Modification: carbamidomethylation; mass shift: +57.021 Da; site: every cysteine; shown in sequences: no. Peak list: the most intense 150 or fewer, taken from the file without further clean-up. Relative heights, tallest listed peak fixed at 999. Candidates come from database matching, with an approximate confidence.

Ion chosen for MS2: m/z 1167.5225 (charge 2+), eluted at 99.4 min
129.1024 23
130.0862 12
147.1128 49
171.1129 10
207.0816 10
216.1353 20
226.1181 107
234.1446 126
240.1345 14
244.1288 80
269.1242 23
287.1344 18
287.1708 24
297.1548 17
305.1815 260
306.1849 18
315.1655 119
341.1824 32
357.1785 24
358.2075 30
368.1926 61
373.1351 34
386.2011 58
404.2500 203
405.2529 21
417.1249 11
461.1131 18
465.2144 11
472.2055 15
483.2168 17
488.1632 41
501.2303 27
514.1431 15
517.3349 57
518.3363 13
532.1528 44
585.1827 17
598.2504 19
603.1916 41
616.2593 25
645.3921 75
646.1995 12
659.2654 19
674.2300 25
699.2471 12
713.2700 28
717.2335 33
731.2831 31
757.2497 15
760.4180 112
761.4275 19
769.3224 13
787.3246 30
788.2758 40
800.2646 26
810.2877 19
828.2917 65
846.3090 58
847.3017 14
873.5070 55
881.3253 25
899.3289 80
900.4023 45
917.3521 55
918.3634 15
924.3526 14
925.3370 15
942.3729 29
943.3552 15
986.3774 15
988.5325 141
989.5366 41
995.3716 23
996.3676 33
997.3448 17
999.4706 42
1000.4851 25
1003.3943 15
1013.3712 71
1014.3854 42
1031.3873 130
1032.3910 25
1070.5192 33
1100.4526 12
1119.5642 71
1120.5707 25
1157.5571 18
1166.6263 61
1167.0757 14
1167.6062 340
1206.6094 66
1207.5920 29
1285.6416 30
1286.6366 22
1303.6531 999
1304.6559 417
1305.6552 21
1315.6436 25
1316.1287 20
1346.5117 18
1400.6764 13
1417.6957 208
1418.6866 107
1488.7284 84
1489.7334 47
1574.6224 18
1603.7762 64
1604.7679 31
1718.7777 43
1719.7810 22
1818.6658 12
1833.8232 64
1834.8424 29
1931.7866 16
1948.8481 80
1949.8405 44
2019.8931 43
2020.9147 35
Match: GSVAADDDDANPSMDIDQIVASK (likely); else GSVAADDDDANPAM(ox)DIDQIVASK (long shot)
Different peptides fit this precursor.
Neutral mass: 2333.030 Da
Peak annotations (best match): {"129.1024": "y1-H2O", "130.0862": "y1-NH3", "147.1128": "y1", "171.1129": "VA internal", "216.1353": "a3", "226.1181": "b3-H2O", "234.1446": "y2", "244.1288": "b3", "287.1708": "y3-H2O", "297.1548": "b4-H2O", "305.1815": "y3", "306.1849": "y3 M+1", "315.1655": "b4", "357.1785": "IDQ internal", "358.2075": "a5", "368.1926": "b5-H2O", "373.1351": "AADD internal", "386.2011": "b5", "404.2500": "y4", "405.2529": "y4 M+1", "417.1249": "ADDD internal", "461.1131": "DDDD internal", "472.2055": "DIDQ internal", "483.2168": "b6-H2O", "501.2303": "b6", "517.3349": "y5", "518.3363": "y5 M+1", "598.2504": "b7-H2O", "616.2593": "b7", "645.3921": "y6", "659.2654": "PSMDID internal", "713.2700": "b8-H2O", "731.2831": "b8", "760.4180": "y7", "761.4275": "y7 M+1", "828.2917": "b9-H2O", "846.3090": "b9", "873.5070": "y8", "899.3289": "b10-H2O", "917.3521": "b10", "918.3634": "b10 M+1", "988.5325": "y9", "989.5366": "y9 M+1", "1003.3943": "a11", "1013.3712": "b11-H2O", "1031.3873": "b11", "1032.3910": "b11 M+1", "1119.5642": "y10", "1120.5707": "y10 M+1", "1206.6094": "y11", "1285.6416": "y12-H2O", "1286.6366": "y12-H2O M+1", "1303.6531": "y12", "1304.6559": "y12 M+1", "1305.6552": "y12 M+2", "1346.5117": "b14", "1400.6764": "y13-NH3", "1417.6957": "y13", "1488.7284": "y14", "1489.7334": "y14 M+1", "1574.6224": "b16", "1603.7762": "y15", "1604.7679": "y15 M+1", "1718.7777": "y16", "1719.7810": "y16 M+1", "1833.8232": "y17", "1948.8481": "y18", "1949.8405": "y18 M+1", "2019.8931": "y19"}

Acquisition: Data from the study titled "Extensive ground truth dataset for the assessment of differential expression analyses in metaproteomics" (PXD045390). Peptides were generated by digestion with trypsin. Setup: Orbitrap Exploris 480, HCD.